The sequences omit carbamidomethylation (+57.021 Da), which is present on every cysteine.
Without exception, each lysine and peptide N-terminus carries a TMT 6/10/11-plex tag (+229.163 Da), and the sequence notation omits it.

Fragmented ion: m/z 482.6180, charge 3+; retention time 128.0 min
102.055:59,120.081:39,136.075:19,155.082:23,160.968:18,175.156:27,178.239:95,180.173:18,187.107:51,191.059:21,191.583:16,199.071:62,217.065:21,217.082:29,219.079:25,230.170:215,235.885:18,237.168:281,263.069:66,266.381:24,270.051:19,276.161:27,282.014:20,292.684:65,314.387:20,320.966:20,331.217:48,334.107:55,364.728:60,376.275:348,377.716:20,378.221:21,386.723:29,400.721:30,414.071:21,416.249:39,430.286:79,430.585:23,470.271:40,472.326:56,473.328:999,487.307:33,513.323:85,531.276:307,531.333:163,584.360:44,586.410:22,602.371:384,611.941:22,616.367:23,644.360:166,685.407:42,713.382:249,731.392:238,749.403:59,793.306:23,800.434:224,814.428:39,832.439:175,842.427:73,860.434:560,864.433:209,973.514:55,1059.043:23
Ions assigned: 102.055 [E immonium], 199.071 [SE-H2O internal], 217.082 [SE internal], 230.170 [cleaved tag], 237.168 [y(2) 2+], 376.275 [y(1)], 416.249 [b(1)], 473.328 [y(2)], 531.276 [b(2)], 586.410 [y(3)], 616.367 [a(3)], 644.360 [b(3)], 713.382 [b(4)-H2O], 731.392 [b(4)], 832.439 [a(5)], 842.427 [b(5)-H2O], 860.434 [b(5)], 973.514 [b(6)]
Top candidate: WDLSELPK (0.99)
Modifications: only the fixed ones
Formula: C62[13C]8H110N12[15N]2O18
Mass error: -0.7 ppm
Matched intensity: 61%
Bond coverage: 7 of 7
Protein: RNA helicase (DDX17, A0ABI7YED6)
Protein positions: 122-129
Organism: Felis catus
Observed mass: 1444.832 Da

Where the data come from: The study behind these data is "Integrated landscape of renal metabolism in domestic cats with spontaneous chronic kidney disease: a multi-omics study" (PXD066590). The sample derives from Felis catus. Sample conditions: material: kidney medulla. Digestion was done with trypsin. Instrument used: Orbitrap Fusion Lumos.